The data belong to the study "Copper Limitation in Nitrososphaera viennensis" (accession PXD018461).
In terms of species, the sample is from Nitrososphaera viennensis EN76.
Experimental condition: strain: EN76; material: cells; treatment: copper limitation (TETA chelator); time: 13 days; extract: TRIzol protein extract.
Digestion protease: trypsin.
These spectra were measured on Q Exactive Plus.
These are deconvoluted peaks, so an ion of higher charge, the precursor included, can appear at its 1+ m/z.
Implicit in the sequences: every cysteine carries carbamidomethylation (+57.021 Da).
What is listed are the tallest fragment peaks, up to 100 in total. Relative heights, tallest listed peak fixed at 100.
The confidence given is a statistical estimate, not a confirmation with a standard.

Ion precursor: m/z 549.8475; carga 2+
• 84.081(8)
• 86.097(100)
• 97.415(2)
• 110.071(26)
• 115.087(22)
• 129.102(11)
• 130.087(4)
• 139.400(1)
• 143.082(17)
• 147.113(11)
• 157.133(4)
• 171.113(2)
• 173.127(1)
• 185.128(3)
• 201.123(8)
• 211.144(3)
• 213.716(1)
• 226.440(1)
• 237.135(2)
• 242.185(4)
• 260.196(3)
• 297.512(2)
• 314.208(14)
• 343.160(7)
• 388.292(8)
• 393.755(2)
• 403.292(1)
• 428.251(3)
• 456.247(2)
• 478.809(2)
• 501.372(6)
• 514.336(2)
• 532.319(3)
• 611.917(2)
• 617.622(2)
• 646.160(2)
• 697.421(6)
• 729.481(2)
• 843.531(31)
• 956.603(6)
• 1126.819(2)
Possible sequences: {"AALGGDIIKIK": 0.99}
Formula: C50H91N13O14; Precursor error: -0.4 ppm; Cleavages seen: 9 of 10; Protein match: ABC efflux transporter, ATP-binding protein, Drug Exporter-1 (DrugE1) Family (NVIE_025090, A0A060HMQ6); Position in protein: 223-233; Protein's organism: Nitrososphaera viennensis; Stretches of unproven order: D6-I7
Matched peaks: 84.081 immonium K-17; 86.097 immonium L/I; 115.087 a2; 129.102 y1-18; 130.087 y1-17; 143.082 b2; 147.113 y1; 157.133 AL-28 internal; 171.113 LG internal; 185.128 AL internal; 242.185 y2-18; 260.196 y2; 343.160 LGGD internal; 388.292 y3; 393.755 y7^2+; 478.809 y9^2+; 501.372 y4; 514.336 y10^2+; 729.481 y6; 843.531 y8; 956.603 y9